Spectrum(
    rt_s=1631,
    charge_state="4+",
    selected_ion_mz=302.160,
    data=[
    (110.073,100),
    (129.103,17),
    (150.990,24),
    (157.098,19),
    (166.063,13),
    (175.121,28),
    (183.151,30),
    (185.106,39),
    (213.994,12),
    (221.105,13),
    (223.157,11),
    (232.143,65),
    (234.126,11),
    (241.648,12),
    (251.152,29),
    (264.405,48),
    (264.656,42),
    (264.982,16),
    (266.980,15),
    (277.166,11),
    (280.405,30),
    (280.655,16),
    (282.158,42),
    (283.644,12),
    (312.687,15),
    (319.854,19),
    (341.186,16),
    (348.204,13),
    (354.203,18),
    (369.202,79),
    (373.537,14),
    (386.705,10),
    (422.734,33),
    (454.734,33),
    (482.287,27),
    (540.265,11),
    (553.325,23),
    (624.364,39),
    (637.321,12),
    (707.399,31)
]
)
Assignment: SPLHM(+15.99)AAIHGR
Match confidence: 90%
PTMs: oxidation on M5
Calculated monoisotopic mass: 1204.6135 Da
Intensity explained: 66%
Source protein: Serine/threonine-protein phosphatase 6 regulatory ankyrin repeat subunit C (ANKRD52, Q8NB46)
Measured neutral mass: 1204.611 Da
Assignments: y1 175.121, y2 232.143, y3 369.202, y3(2+) 185.106, y4 482.287, y4(2+) 241.648, y5 553.325, y5(2+) 277.166, y6 624.364, y6(2+) 312.687, y8(2+) 454.734, y9(3+) 341.186, y10(3+) 373.537, y10(4+) 280.405, y7-CH4SO 707.399, y8-CH4SO(2+) 422.734, a2 157.098, int. LH-CO 223.157, int. LH 251.152, int. PLH 348.204, int. PLHM(+15.99)AA 637.321, imm H 110.073, y10(4+) isotope 280.655

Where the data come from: Source organism: Homo sapiens. Proteins were cut into peptides with trypsin. These are HCD spectra.